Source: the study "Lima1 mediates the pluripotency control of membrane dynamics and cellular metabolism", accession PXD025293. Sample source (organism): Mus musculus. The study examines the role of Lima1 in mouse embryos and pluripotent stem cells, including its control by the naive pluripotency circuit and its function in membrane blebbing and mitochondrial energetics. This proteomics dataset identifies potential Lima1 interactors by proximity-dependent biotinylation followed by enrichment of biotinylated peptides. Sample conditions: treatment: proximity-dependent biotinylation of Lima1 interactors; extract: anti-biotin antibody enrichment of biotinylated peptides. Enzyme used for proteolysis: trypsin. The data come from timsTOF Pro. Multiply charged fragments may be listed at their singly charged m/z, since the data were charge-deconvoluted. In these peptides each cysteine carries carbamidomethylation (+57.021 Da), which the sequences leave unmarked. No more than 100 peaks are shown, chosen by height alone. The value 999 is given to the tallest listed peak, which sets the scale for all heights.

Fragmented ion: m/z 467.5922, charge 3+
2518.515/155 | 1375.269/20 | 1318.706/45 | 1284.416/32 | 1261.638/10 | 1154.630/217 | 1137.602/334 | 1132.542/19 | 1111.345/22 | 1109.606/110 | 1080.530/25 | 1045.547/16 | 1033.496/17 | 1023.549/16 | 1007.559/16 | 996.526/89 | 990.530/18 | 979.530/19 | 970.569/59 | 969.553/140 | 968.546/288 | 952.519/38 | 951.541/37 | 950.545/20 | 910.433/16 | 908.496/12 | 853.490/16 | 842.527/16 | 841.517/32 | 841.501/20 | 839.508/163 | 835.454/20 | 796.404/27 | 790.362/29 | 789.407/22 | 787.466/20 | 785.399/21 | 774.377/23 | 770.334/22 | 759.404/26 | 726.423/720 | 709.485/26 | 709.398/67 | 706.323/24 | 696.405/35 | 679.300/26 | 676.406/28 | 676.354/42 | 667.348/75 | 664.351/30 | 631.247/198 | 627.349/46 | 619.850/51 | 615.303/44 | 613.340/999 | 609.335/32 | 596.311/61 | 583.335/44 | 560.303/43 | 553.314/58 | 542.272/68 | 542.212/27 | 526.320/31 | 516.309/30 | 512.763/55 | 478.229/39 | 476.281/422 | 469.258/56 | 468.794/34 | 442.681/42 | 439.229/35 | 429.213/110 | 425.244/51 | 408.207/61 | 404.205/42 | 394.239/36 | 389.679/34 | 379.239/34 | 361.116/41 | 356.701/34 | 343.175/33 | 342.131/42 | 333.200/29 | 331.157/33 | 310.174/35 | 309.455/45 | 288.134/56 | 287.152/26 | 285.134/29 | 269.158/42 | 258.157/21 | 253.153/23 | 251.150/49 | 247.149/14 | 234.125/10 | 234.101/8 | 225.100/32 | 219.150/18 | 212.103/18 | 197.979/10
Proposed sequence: FVWEILHSTIR, 0.99
PTMs: none | Chemical formula: C67H101N17O16 | Share of listed intensity explained: 55% | Bonds covered: 7 of 10 | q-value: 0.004 | Protein's organism: Mus musculus | Observed mass: 1399.755 Da | Specificity: one end was not made by the enzyme | Order not fixed by the main ion series: S8-R11
Fragment assignments: 219.150: a2 | 251.150: internal LH | 429.213: internal WEI | 439.229: internal LHST | 476.281: y4 | 596.311: y5-17 | 613.340: y5 | 627.349: y10^2 | 709.398: y6-17 | 726.423: y6 | 839.508: y7 | 950.545: y8-18 | 968.546: y8 | 969.553: y8+i | 1137.602: y9-17 | 1154.630: y9